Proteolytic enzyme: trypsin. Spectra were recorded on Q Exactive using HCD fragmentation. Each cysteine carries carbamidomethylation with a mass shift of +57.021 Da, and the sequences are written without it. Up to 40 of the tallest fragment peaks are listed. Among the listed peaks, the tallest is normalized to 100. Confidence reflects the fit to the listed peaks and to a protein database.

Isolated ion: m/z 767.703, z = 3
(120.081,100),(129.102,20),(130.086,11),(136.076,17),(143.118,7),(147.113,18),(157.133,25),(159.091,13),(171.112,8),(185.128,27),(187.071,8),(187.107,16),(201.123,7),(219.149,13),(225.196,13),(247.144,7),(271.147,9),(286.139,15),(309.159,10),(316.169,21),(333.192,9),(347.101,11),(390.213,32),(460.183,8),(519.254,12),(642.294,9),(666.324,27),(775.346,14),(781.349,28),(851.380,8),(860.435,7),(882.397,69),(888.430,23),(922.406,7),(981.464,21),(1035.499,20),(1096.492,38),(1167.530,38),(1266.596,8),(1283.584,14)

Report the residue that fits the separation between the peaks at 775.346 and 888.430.
Subtraction gives 113.084, which matches the residue mass of leucine or isoleucine (L/I) (113.084).

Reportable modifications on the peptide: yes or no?
None to report.

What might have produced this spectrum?
ALMLCEGLFVADVTDFEGWK
ID confidence: 99%

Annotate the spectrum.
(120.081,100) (Imm-F),(129.102,20) (y1-H2O),(130.086,11) (y1-NH3),(136.076,17) (?),(143.118,7) (internal GL-CO),(147.113,18) (y1),(157.133,25) (a2),(159.091,13) (Imm-W),(171.112,8) (internal GL),(185.128,27) (b2),(187.071,8) (internal EG),(187.107,16) (?),(201.123,7) (internal VT),(219.149,13) (internal FV-CO),(225.196,13) (?),(247.144,7) (internal FV),(271.147,9) (?),(286.139,15) (internal VAD),(309.159,10) (?),(316.169,21) (b3),(333.192,9) (y2),(347.101,11) (internal CEG),(390.213,32) (y3),(460.183,8) (internal LCEG),(519.254,12) (y4),(642.294,9) (?),(666.324,27) (y5),(775.346,14) (b7),(781.349,28) (y6),(851.380,8) (?),(860.435,7) (a8),(882.397,69) (y7),(888.430,23) (b8),(922.406,7) (?),(981.464,21) (y8),(1035.499,20) (b9),(1096.492,38) (y9),(1167.530,38) (y10),(1266.596,8) (y11),(1283.584,14) (?)

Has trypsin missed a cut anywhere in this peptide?
Zero.